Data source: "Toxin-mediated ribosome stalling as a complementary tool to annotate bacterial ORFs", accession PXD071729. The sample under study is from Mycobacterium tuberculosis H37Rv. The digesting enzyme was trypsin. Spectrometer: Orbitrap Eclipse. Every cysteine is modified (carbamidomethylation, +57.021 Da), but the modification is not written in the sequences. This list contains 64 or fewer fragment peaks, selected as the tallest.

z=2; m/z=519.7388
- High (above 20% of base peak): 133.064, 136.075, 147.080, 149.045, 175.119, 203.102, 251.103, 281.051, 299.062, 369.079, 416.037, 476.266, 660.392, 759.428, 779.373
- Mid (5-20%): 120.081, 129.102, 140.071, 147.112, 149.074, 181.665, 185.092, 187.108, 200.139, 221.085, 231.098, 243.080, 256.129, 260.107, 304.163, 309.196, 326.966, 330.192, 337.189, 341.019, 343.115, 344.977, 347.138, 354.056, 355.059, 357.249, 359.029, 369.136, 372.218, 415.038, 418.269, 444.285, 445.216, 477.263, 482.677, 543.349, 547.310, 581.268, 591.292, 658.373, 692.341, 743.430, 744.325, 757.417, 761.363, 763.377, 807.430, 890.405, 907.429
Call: MQSTDGMIR (99%)
Chemical formula: C40H71N13O15S2; Error: -0.3 ppm; Cleavages seen: 6 of 8; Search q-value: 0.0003; Source protein: Pyruvate kinase (pyk, P9WKE5); Location: 419-427; Measured neutral mass: 1037.463 Da; Residues the ladder does not order: G6-I8
Assigned peaks: 175.119 (y1) | 243.080 (b2-NH3) | 260.107 (b2) | 347.138 (b3) | 445.216 (y8-H2O^2) | 476.266 (y4) | 591.292 (y5) | 692.341 (y6) | 761.363 (y7-H2O) | 779.373 (y7) | 890.405 (y8-NH3) | 907.429 (y8)
Probable co-eluting peptide: TEM[+15.9949]LETGLK, 2+, precursor 519.26. Ions: 147.112 (y1) | 231.098 (b2) | 418.269 (y4) | 547.310 (y5) | 660.392 (y6) | 807.430 (y7)